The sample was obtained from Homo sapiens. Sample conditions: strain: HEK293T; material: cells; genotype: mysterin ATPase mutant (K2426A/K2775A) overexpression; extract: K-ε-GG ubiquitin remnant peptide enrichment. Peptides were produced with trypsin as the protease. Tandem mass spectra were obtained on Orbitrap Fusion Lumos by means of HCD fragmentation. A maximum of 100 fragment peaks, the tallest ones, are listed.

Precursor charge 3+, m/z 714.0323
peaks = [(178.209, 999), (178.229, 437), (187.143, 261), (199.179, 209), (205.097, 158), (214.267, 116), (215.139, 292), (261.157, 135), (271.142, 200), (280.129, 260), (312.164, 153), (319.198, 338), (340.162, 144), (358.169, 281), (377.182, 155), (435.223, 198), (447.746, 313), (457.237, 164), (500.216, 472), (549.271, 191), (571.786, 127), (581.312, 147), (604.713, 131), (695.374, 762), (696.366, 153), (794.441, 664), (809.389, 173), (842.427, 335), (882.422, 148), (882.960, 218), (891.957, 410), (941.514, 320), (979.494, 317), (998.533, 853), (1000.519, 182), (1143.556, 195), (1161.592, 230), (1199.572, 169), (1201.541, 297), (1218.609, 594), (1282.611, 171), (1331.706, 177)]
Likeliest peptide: DK[GG]VAGHSLGYGFVNYVTAK, probability 0.99
Formula: C97H146N26O29; Intensity explained: 57%; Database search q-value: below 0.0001; Protein: ELAV-like protein 1 (ELAVL1, Q15717); Residues: 54-72; Observed mass: 2139.075 Da; Stretches of unproven order: D1-K2, A4-S7, N14-V16, T17-K19
Fragment ions: {"internal-GF": 205.097, "y3": 319.198, "b2-H2O": 340.162, "b2": 358.169, "internal-VNY": 377.182, "internal-YVTA": 435.223, "b3": 457.237, "b10 2+": 571.786, "y10 2+": 581.312, "y6": 695.374, "y7": 794.441, "b7": 809.389, "y16 2+": 842.427, "y17-H2O 2+": 882.960, "y17 2+": 891.957, "y8": 941.514, "b9": 979.494, "y9": 998.533, "y10": 1161.592, "b11": 1199.572, "y11": 1218.609, "y12": 1331.706}